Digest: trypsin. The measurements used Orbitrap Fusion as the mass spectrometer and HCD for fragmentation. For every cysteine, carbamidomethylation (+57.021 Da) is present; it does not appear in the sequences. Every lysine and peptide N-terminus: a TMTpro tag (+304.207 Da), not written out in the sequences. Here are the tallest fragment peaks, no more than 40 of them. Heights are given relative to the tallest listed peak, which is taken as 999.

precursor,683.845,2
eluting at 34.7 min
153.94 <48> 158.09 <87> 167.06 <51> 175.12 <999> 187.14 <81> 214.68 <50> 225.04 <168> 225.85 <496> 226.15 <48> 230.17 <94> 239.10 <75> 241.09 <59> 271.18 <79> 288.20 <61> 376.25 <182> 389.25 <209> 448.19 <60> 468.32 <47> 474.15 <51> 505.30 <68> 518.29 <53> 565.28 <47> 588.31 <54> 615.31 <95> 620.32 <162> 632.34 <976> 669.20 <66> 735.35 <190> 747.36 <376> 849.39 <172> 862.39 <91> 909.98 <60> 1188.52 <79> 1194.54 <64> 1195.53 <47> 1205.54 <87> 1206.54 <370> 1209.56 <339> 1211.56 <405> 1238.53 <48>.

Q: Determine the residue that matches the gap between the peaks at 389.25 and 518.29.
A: The interval measures 129.04 and matches glutamate (E), residue mass 129.04.

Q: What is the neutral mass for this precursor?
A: The neutral mass is 1365.675 Da, from (m/z − 1.00728) × 2.

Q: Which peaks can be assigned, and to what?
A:
175.12  y1 +R
288.20  y2 +L
389.25  y3 +T
518.29  y4 +E
632.34  y5 +N
747.36  y6 +D
862.39  y7 +D
376.25  b1 +A
505.30  b2 +E
620.32  b3 +D
735.35  b4 +D
849.39  b5 +N
158.09  y1-NH3
271.18  y2-NH3
615.31  y5-NH3
474.15  internal EDDN

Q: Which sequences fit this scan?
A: AEDDNETLR
Chance of being right: 0.99